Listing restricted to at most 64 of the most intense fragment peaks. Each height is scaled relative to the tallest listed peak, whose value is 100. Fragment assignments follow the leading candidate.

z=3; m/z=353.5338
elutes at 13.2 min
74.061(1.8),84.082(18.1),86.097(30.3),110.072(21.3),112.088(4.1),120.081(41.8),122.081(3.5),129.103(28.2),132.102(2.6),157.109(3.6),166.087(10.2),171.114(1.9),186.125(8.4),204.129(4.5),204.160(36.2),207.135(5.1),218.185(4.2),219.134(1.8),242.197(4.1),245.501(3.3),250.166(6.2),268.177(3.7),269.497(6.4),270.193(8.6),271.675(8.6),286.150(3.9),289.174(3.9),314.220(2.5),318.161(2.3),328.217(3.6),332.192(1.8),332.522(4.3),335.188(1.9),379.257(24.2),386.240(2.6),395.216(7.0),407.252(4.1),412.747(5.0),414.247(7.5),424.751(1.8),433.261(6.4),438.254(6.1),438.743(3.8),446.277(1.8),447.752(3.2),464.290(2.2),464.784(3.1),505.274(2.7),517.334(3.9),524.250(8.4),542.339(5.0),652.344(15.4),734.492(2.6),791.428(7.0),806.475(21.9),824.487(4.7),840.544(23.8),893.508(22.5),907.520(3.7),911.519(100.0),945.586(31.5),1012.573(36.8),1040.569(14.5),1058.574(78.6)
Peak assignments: 120.081 (immonium F) | 86.097 (immonium L/I) | 379.257 (a3) | 893.508 (b7) | 806.475 (b6) | 110.072 (immonium H) | 84.082 (immonium K-NH3) | 652.344 (y5) | 166.087 (y1) | 270.193 (b2) | 524.250 (y4) | 438.254 (b7-H2O++) | 204.129 (b3++) | 112.088 (immonium R-NH3) | 407.252 (b3) | 242.197 (a2) | 517.334 (b4-H2O) | 438.743 (b7-NH3++) | 268.177 (b4++) | 318.161 (y5-NH3++)
Call: RLHKRDSF - firm, 99%
Modifications: none
Elemental formula: C46H75N17O12
Calculated monoisotopic mass: 1057.5781 Da
Intensity explained: 34%
Backbone bonds with an ion: 5 of 7
Observed mass: 1057.580 Da

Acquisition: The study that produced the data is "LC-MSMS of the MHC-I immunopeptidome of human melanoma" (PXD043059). Material from Homo sapiens was analysed. Sample details: extract: MHC class I immunoprecipitated peptides. Protease digestion: not performed. The measurements were made on orbitrap.